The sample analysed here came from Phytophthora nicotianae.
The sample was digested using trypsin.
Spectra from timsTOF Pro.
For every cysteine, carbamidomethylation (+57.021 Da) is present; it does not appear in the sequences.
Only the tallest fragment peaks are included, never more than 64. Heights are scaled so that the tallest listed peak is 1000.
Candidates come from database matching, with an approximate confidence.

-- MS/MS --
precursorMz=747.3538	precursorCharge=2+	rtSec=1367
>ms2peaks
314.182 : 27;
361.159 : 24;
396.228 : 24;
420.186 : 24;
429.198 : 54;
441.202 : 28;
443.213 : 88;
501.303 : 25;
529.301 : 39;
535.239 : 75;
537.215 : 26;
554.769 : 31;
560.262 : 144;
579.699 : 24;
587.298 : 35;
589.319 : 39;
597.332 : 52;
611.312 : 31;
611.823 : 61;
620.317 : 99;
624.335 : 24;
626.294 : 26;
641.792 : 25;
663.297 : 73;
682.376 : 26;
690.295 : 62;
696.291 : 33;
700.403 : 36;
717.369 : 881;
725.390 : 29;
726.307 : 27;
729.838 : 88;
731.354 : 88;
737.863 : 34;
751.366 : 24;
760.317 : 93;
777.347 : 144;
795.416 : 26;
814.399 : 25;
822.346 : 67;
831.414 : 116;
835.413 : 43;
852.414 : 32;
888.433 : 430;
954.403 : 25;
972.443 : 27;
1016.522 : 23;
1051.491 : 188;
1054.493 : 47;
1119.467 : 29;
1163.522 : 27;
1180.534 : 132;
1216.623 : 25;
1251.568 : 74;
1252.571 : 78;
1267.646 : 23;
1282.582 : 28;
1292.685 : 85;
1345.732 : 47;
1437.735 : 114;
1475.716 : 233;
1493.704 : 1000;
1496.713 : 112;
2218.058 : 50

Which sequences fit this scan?
ELAEYGNPPNFSR
Reliability: high

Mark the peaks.
620.317 → y5
717.369 → y6
831.414 → y7
888.433 → y8
1051.491 → y9
1180.534 → y10
1251.568 → y11
626.294 → y11++
443.213 → b4
663.297 → b6
777.347 → b7
814.399 → y7-NH3
1163.522 → y10-NH3
760.317 → b7-NH3
954.403 → b9-NH3
1493.704 → precursor
1252.571 → y11 isotope

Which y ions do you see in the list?
y5, y6, y7, y8, y9, y10 and y11.